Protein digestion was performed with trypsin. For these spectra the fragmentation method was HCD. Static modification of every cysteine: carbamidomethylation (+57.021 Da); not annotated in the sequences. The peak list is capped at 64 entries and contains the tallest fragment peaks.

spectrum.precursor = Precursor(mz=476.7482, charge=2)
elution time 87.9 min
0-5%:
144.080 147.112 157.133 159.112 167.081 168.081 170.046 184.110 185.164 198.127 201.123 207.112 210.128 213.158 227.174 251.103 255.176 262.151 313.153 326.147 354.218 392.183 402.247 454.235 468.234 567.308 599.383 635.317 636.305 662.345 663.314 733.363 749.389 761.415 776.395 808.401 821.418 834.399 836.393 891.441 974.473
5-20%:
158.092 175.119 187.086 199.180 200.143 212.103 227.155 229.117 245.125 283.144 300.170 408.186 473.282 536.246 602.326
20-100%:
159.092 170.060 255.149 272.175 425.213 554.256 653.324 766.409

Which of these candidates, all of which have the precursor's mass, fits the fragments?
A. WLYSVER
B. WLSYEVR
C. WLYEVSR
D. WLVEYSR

Candidate D. Per candidate, the matched b and y ions number 4 for A, 4 for B, 5 for C and 7 for D.

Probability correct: 0.99
Ions assigned:
158.092 y1-NH3
159.092 imm W
175.119 y1
185.164 internal LV-CO
201.123 internal VE-CO
213.158 internal LV
229.117 internal VE
245.125 y2-NH3
251.103 internal YS
262.151 y2
272.175 a2
300.170 b2
392.183 internal VEY
408.186 y3-NH3
425.213 y3
468.234 prec-NH3 2+
536.246 y4-H2O
554.256 y4
635.317 y5-H2O
653.324 y5
749.389 y6-NH3
766.409 y6
Probable second peptide in the scan: LIPNTGTMEANLR, 3+, precursor 477.25. Ions: b2 227.174, y3 402.247, y4 473.282, y5 602.326, y6 733.363